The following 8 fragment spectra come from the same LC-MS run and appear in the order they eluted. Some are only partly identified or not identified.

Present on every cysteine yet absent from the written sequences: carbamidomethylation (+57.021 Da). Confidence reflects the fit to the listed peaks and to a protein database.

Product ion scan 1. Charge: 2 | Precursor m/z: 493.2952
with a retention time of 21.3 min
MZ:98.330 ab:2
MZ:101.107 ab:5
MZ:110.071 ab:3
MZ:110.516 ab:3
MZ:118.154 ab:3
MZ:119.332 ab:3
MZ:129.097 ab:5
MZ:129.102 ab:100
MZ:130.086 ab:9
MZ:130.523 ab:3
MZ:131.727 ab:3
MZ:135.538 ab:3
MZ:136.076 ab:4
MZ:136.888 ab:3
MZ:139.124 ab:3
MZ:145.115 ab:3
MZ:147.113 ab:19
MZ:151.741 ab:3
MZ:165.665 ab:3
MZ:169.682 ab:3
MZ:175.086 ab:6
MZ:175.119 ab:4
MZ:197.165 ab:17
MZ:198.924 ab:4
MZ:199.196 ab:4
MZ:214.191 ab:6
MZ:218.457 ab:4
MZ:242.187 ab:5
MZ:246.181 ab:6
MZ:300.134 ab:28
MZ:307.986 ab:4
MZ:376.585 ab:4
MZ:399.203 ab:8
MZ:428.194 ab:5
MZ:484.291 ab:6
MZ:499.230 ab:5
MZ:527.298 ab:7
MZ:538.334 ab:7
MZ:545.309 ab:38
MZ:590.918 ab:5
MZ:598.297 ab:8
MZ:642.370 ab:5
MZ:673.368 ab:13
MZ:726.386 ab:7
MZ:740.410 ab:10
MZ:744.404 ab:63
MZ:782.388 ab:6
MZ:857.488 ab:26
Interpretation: KIAGAPW(ox)VK
Confidence: likely
Precursor neutral mass: 984.576 Da
Matched peaks: 101.107 a1 | 129.102 y1-H2O | 130.086 y1-NH3 | 147.113 y1 | 214.191 a2 | 242.187 b2 | 246.181 y2 | 300.134 int PW(ox) | 399.203 int PW(ox)V | 428.194 int GAPW(ox) | 484.291 prec-H2O^2+ | 527.298 y4-H2O | 538.334 b6 | 545.309 y4 | 673.368 y6 | 740.410 b7 | 744.404 y7 | 857.488 y8

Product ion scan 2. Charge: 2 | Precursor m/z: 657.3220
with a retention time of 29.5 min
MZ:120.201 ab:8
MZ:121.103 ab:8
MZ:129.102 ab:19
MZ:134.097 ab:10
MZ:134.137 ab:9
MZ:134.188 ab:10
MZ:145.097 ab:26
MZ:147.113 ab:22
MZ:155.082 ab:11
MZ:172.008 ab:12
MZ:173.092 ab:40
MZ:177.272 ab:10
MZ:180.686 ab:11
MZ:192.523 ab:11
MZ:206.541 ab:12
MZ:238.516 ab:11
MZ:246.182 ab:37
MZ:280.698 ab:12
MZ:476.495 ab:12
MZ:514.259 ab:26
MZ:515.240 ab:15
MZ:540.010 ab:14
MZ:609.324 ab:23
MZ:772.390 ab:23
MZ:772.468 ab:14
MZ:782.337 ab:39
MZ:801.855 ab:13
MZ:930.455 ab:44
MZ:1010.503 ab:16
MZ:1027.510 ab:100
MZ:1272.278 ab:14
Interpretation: TANPGTYTFDVK
Confidence: confident
Modified residues: none
Calculated mass: 1312.6299 Da
Taxon: Flavobacterium johnsoniae
Precursor neutral mass: 1312.629 Da
Order not fixed by the main ion series: T1-A2, G5-T6, T8-D10
Matched peaks: 129.102 y1-H2O | 145.097 a2 | 147.113 y1 | 155.082 b2-H2O | 173.092 b2 | 246.182 y2 | 514.259 y9^2+ | 609.324 y5 | 772.390 y6 | 930.455 y8 | 1027.510 y9

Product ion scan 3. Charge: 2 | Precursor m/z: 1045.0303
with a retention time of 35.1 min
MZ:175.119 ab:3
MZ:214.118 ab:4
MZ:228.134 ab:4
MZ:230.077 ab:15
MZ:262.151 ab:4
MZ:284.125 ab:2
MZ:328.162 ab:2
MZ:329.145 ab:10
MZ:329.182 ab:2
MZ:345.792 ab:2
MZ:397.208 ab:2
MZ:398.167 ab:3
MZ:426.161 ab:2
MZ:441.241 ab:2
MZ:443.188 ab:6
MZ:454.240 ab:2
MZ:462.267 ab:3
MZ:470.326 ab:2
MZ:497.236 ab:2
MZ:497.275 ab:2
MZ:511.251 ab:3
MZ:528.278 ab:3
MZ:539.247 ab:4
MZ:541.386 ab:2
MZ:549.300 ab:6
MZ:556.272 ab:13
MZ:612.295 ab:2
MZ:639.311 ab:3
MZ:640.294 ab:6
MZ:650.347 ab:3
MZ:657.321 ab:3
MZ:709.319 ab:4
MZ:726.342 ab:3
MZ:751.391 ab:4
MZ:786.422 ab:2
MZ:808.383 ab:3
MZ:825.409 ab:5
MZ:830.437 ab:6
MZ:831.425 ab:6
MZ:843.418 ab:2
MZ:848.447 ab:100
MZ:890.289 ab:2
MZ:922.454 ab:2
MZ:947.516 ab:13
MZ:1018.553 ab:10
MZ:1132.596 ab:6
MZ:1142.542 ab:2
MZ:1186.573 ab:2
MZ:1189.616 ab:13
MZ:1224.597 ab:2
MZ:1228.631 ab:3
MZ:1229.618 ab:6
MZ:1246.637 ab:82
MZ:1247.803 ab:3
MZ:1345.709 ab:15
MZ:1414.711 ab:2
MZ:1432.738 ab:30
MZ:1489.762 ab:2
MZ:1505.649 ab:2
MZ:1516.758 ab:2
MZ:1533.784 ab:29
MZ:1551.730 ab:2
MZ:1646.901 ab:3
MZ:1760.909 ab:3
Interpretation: DNVNLTSVGGNAVPTTSSISR
Confidence: confident
Modified residues: none
Calculated mass: 2088.0447 Da
Taxon: Flavobacterium johnsoniae
Precursor neutral mass: 2088.046 Da
Order not fixed by the main ion series: D1-N2, S18-I19
Matched peaks: 175.119 y1 | 214.118 int NV | 228.134 int NL | 230.077 b2 | 262.151 y2 | 328.162 int NVN | 329.145 b3 | 329.182 int NLT | 426.161 b4-NH3 | 443.188 b4 | 462.267 y4 | 528.278 a5 | 539.247 b5-NH3 | 549.300 y5 | 556.272 b5 | 639.311 b6-H2O | 640.294 b6-NH3 | 650.347 y6 | 657.321 b6 | 726.342 b7-H2O | 751.391 y7 | 825.409 b8-H2O | 830.437 y8-H2O | 831.425 y8-NH3 | 843.418 b8 | 848.447 y8 | 947.516 y9 | 1018.553 y10 | 1132.596 y11 | 1142.542 b12 | 1189.616 y12 | 1228.631 y13-H2O | 1229.618 y13-NH3 | 1246.637 y13 | 1345.709 y14 | 1432.738 y15 | 1516.758 y16-NH3 | 1533.784 y16 | 1760.909 y18

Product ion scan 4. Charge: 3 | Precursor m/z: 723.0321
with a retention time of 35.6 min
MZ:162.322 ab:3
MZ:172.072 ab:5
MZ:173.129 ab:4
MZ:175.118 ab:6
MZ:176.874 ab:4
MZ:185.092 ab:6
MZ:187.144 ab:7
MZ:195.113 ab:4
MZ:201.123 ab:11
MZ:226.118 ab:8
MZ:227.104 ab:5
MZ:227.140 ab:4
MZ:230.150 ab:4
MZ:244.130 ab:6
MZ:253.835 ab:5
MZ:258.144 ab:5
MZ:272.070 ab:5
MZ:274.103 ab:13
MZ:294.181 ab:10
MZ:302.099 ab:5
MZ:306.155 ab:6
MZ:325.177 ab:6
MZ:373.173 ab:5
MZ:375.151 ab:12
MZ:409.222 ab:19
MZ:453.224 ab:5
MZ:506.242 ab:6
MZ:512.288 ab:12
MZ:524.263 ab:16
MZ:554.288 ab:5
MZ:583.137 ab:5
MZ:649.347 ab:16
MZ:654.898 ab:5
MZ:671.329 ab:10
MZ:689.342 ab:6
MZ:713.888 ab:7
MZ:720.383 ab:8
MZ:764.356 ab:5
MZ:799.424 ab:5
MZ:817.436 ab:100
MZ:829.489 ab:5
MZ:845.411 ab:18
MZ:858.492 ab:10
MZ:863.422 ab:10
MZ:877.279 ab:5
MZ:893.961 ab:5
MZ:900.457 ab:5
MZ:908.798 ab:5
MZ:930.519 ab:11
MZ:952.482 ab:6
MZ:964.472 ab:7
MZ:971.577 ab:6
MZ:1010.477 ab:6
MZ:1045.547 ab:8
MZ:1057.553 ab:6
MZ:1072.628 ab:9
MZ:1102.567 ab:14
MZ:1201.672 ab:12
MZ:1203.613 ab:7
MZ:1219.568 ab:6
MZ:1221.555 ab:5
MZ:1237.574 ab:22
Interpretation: N(deam)GNTKFTVTTGDIPAHFAFK
Confidence: likely
Other candidates: NGN(deam)TKFTVTTGDIPAHFAFK (unlikely)
Taxon: Flavobacterium johnsoniae
Precursor neutral mass: 2166.074 Da
Matched peaks (best match): 172.072 int GN | 173.129 int TV-CO | 201.123 int TV | 230.150 int TK | 274.103 int TGD | 294.181 y2 | 306.155 int PAH | 325.177 y5^2+ | 375.151 int TTGD | 409.222 y7^2+ | 453.224 int PAHF | 512.288 y4 | 524.263 b10-H2O^2+ | 649.347 y5 | 671.329 int PAHFAF | 720.383 y6 | 764.356 b7 | 817.436 y7 | 845.411 b8-H2O | 863.422 b8 | 930.519 y8 | 964.472 b9 | 1045.547 y9 | 1102.567 y10 | 1203.613 y11 | 1219.568 b12-H2O | 1237.574 b12

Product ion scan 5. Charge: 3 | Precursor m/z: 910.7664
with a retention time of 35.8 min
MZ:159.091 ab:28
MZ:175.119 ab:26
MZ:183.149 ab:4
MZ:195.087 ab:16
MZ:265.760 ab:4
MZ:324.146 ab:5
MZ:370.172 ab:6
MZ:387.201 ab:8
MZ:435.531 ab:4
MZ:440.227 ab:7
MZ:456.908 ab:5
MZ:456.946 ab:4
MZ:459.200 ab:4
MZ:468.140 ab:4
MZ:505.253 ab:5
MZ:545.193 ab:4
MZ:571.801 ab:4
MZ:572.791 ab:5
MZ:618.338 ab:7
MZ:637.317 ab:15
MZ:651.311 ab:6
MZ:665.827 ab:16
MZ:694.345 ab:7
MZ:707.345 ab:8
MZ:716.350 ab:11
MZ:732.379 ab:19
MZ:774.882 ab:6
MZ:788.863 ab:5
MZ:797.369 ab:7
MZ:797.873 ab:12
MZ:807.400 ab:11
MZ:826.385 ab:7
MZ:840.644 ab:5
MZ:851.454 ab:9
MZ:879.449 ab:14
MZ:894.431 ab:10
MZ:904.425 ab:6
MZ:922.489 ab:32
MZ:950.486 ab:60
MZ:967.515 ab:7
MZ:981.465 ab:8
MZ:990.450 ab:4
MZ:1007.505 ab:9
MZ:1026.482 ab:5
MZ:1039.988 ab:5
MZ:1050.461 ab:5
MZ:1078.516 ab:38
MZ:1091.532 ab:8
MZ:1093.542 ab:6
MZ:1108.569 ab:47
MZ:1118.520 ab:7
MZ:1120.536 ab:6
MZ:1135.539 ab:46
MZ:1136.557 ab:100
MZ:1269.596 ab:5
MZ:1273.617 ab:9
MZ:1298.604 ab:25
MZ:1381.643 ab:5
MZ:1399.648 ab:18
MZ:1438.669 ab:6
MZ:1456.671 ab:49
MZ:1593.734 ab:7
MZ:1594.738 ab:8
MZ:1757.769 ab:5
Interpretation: RSFNINFAWHGTYGPSSGVYTPDR picked at isotope +1
Confidence: confident
Modified residues: none
Calculated mass: 2728.2782 Da
Taxon: Flavobacterium johnsoniae
Precursor neutral mass: 2729.277 Da (M+1 peak)
Order not fixed by the main ion series: R1-N4, G18-V19, Y20-T21, P22-D23
Matched peaks: 159.091 immonium W | 175.119 y1 | 195.087 int HG | 324.146 int WH | 370.172 y3-NH3 | 387.201 y3 | 440.227 b7^2+ | 459.200 int HGTY | 505.253 b4 | 618.338 b5 | 637.317 b10^2+ | 651.311 y5 | 665.827 b11^2+ | 707.345 b12-H2O^2+ | 716.350 b12^2+ | 732.379 b6 | 797.369 y15^2+ | 797.873 b13^2+ | 807.400 y7 | 826.385 b14^2+ | 851.454 a7 | 879.449 b7 | 894.431 y8 | 904.425 prec-H2O^3+ | 922.489 a8 | 950.486 b8 | 981.465 y9 | 1039.988 b19^2+ | 1078.516 y10 | 1108.569 a9 | 1118.520 y11-NH3 | 1135.539 y11 | 1136.557 b9 | 1273.617 b10 | 1298.604 y12 | 1381.643 y13-H2O | 1399.648 y13 | 1438.669 y14-H2O | 1456.671 y14 | 1593.734 y15 | 1594.738 y15 isotope

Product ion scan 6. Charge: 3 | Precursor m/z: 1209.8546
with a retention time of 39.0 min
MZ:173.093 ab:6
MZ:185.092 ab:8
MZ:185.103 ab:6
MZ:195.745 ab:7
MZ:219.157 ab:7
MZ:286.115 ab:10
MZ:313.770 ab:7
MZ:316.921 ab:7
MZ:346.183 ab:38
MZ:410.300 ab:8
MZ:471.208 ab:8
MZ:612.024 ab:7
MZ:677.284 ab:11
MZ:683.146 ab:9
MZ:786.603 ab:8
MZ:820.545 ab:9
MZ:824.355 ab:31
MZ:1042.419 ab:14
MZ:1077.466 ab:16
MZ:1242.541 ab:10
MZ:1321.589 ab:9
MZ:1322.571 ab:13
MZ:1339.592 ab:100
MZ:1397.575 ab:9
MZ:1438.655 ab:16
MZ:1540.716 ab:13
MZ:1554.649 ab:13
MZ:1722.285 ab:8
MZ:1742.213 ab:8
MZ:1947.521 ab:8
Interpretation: NGNIDDRYESNFEEQNYTVPSIW(diox)FSEDGNR
Confidence: possible
Precursor neutral mass: 3626.542 Da
Matched peaks: 185.092 int PS | 286.115 b3 | 346.183 y3 | 677.284 y6 | 824.355 y7 | 1042.419 y8 | 1077.466 b9 | 1242.541 y10 | 1321.589 y11-H2O | 1322.571 y11-NH3 | 1339.592 y11 | 1438.655 y12 | 1554.649 b13

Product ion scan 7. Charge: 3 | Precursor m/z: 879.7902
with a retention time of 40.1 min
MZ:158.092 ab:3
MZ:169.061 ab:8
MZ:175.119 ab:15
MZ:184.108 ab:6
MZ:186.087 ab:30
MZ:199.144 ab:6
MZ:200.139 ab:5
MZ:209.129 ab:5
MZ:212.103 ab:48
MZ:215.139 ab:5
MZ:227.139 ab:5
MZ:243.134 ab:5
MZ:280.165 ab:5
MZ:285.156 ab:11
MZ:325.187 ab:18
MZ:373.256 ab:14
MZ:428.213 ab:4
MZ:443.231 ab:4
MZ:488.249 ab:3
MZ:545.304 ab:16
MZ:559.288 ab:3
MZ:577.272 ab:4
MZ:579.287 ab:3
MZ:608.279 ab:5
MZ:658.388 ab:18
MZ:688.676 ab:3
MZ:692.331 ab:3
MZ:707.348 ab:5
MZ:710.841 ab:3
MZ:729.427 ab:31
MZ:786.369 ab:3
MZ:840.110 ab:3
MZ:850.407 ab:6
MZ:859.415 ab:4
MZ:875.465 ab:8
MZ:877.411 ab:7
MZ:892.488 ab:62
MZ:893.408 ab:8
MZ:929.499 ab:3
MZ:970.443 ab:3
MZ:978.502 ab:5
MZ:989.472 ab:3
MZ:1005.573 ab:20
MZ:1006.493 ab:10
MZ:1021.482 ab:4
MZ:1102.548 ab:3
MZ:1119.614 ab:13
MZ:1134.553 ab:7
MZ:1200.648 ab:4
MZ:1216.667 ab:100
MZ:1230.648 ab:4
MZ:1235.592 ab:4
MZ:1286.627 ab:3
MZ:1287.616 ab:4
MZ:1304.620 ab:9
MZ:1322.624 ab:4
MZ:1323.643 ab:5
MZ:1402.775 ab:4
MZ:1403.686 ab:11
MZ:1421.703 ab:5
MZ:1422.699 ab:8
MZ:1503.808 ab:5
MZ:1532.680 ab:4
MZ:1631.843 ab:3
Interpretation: GQVE(me)VNDHLQTSVPNIYAIGDVVR
Confidence: probable
Modified residues: methylation on E4
Calculated mass: 2636.3558 Da
Taxon: Flavobacterium johnsoniae
Precursor neutral mass: 2636.349 Da
Order not fixed by the main ion series: G1-Q2, V5-H8, G20-D21
Matched peaks: 158.092 a2 | 169.061 b2-NH3 | 175.119 y1 | 184.108 int PN-CO | 186.087 b2 | 199.144 int VV | 212.103 int PN | 215.139 int VE(me)-CO | 243.134 int VE(me) | 285.156 b3 | 325.187 int PNI | 373.256 y3 | 428.213 b4 | 488.249 int PNIY | 545.304 y5 | 559.288 int PNIYA | 658.388 y6 | 729.427 y7 | 875.465 y8-NH3 | 892.488 y8 | 893.408 b8 | 978.502 a9 | 989.472 b9-NH3 | 1005.573 y9 | 1006.493 b9 | 1119.614 y10 | 1134.553 b10 | 1216.667 y11 | 1235.592 b11 | 1304.620 b12-H2O | 1322.624 b12 | 1402.775 y13 | 1403.686 b13-H2O | 1421.703 b13 | 1422.699 b13 isotope | 1503.808 y14

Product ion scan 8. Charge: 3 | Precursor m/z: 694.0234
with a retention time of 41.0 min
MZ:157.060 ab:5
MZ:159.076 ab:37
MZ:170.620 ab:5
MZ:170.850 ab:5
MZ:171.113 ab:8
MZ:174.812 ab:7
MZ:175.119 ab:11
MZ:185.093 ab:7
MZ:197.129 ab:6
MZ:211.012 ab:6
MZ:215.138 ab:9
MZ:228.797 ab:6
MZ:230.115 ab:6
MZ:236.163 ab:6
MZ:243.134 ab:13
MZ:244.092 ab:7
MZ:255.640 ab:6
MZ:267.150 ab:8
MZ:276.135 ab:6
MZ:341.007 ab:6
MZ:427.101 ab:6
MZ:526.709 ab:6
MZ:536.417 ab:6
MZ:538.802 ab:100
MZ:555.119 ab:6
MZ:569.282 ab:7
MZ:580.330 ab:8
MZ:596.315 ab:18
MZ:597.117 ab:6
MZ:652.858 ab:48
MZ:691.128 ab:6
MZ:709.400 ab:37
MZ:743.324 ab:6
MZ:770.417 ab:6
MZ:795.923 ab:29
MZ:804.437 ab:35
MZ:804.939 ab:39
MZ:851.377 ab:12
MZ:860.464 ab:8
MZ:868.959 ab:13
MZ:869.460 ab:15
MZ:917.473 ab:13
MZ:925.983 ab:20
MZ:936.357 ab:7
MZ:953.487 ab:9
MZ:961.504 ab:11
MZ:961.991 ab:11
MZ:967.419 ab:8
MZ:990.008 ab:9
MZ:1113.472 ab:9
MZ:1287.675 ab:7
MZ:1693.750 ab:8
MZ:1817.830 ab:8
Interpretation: TGANEW(kyn)LIDGFLVNTNRR
Confidence: probable
Modified residues: oxidation to kynurenine on W6
Calculated mass: 2079.0498 Da
Taxon: Flavobacterium johnsoniae
Precursor neutral mass: 2079.048 Da
Order not fixed by the main ion series: G10-R17
Matched peaks: 159.076 b2 | 175.119 y1 | 230.115 b3 | 244.092 int NE | 538.802 y9^2+ | 596.315 y10^2+ | 652.858 y11^2+ | 709.400 y12^2+ | 795.923 y13-NH3^2+ | 804.437 y13^2+ | 804.939 y13^2+ isotope | 868.959 y14^2+ | 869.460 y14^2+ isotope | 917.473 y15-NH3^2+ | 925.983 y15^2+ | 953.487 b17^2+ | 961.504 y16^2+ | 990.008 y17^2+ | 1287.675 y11-NH3

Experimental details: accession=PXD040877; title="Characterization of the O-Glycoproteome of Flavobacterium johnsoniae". Biological source: Flavobacterium johnsoniae UW101. Recorded for this sample: strain: UW101; extract: SDS-PAGE gel bands, trypsin digest. The enzyme used for digestion was trypsin. Data were collected on Orbitrap Fusion Lumos.